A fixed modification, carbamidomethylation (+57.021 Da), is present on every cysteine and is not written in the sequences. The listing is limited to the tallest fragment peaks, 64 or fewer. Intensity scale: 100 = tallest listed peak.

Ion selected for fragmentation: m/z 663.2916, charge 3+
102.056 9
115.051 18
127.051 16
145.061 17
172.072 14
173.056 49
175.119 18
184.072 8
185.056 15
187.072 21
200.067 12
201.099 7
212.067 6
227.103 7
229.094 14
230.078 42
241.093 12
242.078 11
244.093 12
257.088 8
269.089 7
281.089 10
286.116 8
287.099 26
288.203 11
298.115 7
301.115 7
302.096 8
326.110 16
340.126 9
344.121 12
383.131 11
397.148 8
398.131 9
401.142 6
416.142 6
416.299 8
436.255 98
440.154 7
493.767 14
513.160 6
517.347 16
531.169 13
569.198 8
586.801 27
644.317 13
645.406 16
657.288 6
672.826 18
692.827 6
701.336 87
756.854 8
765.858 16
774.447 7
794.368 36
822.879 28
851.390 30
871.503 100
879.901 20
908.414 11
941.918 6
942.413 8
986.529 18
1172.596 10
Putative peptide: DGGGGGGEGGDGEDPEQTKLR
Estimated confidence: very high, 99%
Theoretical neutral mass: 1986.8515 Da
Error: +0.7 ppm
Share of listed intensity explained: 83%
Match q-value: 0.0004
Source protein: Vesicle-fusing ATPase (AXG93_1847s1450, A0A176VH70)
Location: 482-502
Order taken from the database: D1-G2, G12-E13
Peak annotations: 175.12 is y1; 288.20 is y2; 416.30 is y3; 517.35 is y4; 645.41 is y5; 774.45 is y6; 871.50 is y7; 436.26 is y7^2; 986.53 is y8; 493.77 is y8^2; 1172.60 is y10; 586.80 is y10^2; 644.32 is y11^2; 672.83 is y12^2; 701.34 is y13^2; 765.86 is y14^2; 794.37 is y15^2; 822.88 is y16^2; 851.39 is y17^2; 879.90 is y18^2; 908.41 is y19^2; 173.06 is b2; 230.08 is b3; 287.10 is b4; 344.12 is b5; 401.14 is b6; 692.83 is y13-NH3^2; 756.85 is y14-H2O^2; 212.07 is b3-H2O; 269.09 is b4-H2O; 326.11 is b5-H2O; 383.13 is b6-H2O; 440.15 is b7-H2O; 569.20 is b8-H2O; 145.06 is a2; 657.29 is precursor-H2O^3; 115.05 is internal GG; 172.07 is internal GGG; 187.07 is internal GE; 227.10 is internal PE; 229.09 is internal GGGG; 244.09 is internal GGE; 301.12 is internal GGGE; 102.06 is imm. E

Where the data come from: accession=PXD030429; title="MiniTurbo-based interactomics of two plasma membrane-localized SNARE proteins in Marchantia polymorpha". The sample was sourced from Marchantia polymorpha. The study sets up miniTurbo-based proximity biotin labelling in the liverwort Marchantia polymorpha, using the plasma membrane SNARE proteins MpSYP12A and MpSYP13B as baits. Streptavidin pulldowns are compared with a Myc co-immunoprecipitation approach to identify candidate interactors of each SNARE. The digest was prepared with trypsin. Setup: Q Exactive, HCD.